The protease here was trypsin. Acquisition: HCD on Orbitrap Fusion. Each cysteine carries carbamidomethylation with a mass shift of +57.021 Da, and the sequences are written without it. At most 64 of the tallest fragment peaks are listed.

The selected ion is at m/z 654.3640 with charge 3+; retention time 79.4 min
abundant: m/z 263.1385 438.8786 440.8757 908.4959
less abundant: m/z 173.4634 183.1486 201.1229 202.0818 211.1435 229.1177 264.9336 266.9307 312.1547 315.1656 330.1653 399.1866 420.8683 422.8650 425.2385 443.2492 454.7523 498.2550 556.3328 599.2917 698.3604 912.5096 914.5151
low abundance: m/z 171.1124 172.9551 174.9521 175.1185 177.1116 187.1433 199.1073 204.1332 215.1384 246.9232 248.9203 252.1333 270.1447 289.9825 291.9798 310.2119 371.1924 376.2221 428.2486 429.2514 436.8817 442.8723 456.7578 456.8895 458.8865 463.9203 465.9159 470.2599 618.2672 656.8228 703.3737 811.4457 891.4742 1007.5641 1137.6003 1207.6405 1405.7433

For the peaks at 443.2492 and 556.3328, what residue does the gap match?
A residue mass of 113.0841, that of leucine or isoleucine (L/I), matches the observed gap of 113.0836.

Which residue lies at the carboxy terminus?
The residue is arginine (R).

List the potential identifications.
DLTLIPTAEVPLVNYFR 0.99

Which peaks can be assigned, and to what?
{"y1": 175.1185, "a2": 201.1229, "b2": 229.1177, "internal PTA-18": 252.1333, "internal PTA": 270.1447, "internal VPL": 310.2119, "b3-18": 312.1547, "b3": 330.1653, "internal PTAE": 399.1866, "b4-18": 425.2385, "b4": 443.2492, "y7^2": 454.7523, "internal PTAEV": 498.2550, "b5": 556.3328, "y4": 599.2917, "y5": 698.3604, "y12^2": 703.3737, "y6": 811.4457, "y7-17": 891.4742, "y7": 908.4959, "y16-18^2": 914.5151, "y8": 1007.5641, "y10": 1207.6405, "y12": 1405.7433}

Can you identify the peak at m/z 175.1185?
m/z 175.1185 = y1; the last residue (R), charge 1+.

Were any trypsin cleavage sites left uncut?
Zero missed sites.

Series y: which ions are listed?
y1, y4, y5, y6, y7, y8, y10 and y12.